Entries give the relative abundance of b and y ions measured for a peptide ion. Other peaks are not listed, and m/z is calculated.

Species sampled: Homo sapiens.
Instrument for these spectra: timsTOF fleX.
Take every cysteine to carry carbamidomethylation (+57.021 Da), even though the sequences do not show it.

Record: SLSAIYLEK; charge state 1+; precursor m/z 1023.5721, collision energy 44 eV
#1 635.340=1.00 "b6"
#2 472.277=0.94 "b5"
#3 359.193=0.89 "b4"
#4 823.456=0.89 "y7"
#5 665.387=0.84 "y5"
#6 552.303=0.82 "y4"
#7 276.155=0.74 "y2"
#8 736.424=0.74 "y6"
#9 748.424=0.68 "b7"
#10 877.467=0.52 "b8"

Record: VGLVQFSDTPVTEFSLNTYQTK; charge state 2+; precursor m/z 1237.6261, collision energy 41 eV
#1 640.330=1.00 "y5"
#2 867.457=0.83 "y7"
#3 369.250=0.73 "b4"
#4 846.436=0.73 "b8"
#5 644.377=0.71 "b6"
#6 954.489=0.61 "y8"
#7 497.308=0.35 "b5"
#8 947.483=0.28 "b9"
#9 539.282=0.15 "y4"

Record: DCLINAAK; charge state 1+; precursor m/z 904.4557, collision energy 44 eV
#1 616.276=1.00 "b5"
#2 516.314=0.81 "y5"
#3 276.065=0.76 "b2"
#4 403.230=0.63 "y4"
#5 289.187=0.55 "y3"
#6 687.313=0.55 "b6"
#7 389.149=0.50 "b3"
#8 629.398=0.48 "y6"
#9 502.233=0.37 "b4"
#10 789.429=0.34 "y7"
#11 758.350=0.20 "b7"

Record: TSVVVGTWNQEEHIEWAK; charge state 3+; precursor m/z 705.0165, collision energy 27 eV
#1 288.155=1.00 "b3"
#2 387.224=1.00 "b4"
#3 486.292=0.93 "b5"
#4 855.410=0.89 "b15²⁺"
#5 814.379=0.80 "y13²⁺"
#6 863.913=0.80 "y14²⁺"
#7 735.344=0.78 "y11²⁺"
#8 962.981=0.78 "y16²⁺"
#9 785.868=0.77 "y12²⁺"
#10 913.447=0.72 "y15²⁺"
#11 783.415=0.67 "y6"
#12 1041.500=0.64 "y8"
#13 912.457=0.57 "y7"
#14 830.441=0.27 "b8"

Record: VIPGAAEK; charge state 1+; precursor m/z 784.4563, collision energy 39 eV
#1 572.304=1.00 "y6"
#2 438.271=0.43 "b5"
#3 509.308=0.38 "b6"
#4 638.351=0.35 "b7"
#5 475.251=0.15 "y5"

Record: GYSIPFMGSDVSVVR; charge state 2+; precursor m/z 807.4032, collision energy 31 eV
#1 1193.598=1.00 "y11"
#2 421.208=0.84 "b4"
#3 1241.551=0.76 "b12"
#4 308.124=0.67 "b3"
#5 1154.519=0.67 "b11"
#6 818.437=0.57 "y8"
#7 940.423=0.56 "b9"
#8 559.356=0.47 "y5"
#9 665.329=0.47 "b6"
#10 1306.682=0.43 "y12"
#11 796.370=0.41 "b7"
#12 674.383=0.38 "y6"
#13 460.288=0.37 "y4"
#14 1096.546=0.35 "y10"
#15 949.477=0.25 "y9"
#16 518.261=0.23 "b5"

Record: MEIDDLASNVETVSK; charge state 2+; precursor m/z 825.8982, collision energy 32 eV
#1 863.447=1.00 "y8"
#2 374.174=0.79 "b3"
#3 333.213=0.73 "y3"
#4 934.484=0.55 "y9"
#5 717.312=0.53 "b6"
#6 1390.706=0.52 "y13"
#7 1088.493=0.46 "b10"
#8 1217.535=0.46 "b11"
#9 1417.651=0.42 "b13"
#10 604.228=0.41 "b5"
#11 1318.583=0.36 "b12"
#12 788.349=0.17 "b7"

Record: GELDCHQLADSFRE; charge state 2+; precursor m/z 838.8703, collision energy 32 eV
#1 724.326=1.00 "y6"
#2 837.410=1.00 "y7"
#3 965.469=0.95 "y8"
#4 653.289=0.94 "y5"
#5 538.262=0.83 "y4"
#6 840.331=0.79 "b7"
#7 1139.479=0.73 "b10"
#8 712.272=0.59 "b6"
#9 1102.528=0.59 "y9"
#10 953.415=0.35 "b8"
#11 1024.452=0.35 "b9"

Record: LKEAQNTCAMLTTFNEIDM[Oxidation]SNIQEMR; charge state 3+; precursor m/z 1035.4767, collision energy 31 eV
#1 872.387=1.00 "y14²⁺"
#2 1040.988=0.94 "b18²⁺"
#3 435.202=0.79 "y3"
#4 681.331=0.79 "b12²⁺"
#5 1016.483=0.79 "b9"
#6 563.261=0.77 "y4"
#7 1271.585=0.77 "b22²⁺"
#8 1252.566=0.72 "y10"
#9 1215.043=0.69 "b21²⁺"
#10 926.932=0.64 "b16²⁺"
#11 821.864=0.63 "y13²⁺"
#12 1080.492=0.57 "y18²⁺"
#13 676.345=0.52 "y5"
#14 862.411=0.49 "b15²⁺"
#15 877.420=0.47 "y7"
#16 1400.135=0.47 "b24²⁺"
#17 983.474=0.33 "b17²⁺"
#18 1260.608=0.32 "b11"
#19 1139.482=0.29 "y9"
#20 1024.455=0.25 "y8"
#21 1114.505=0.11 "b19²⁺"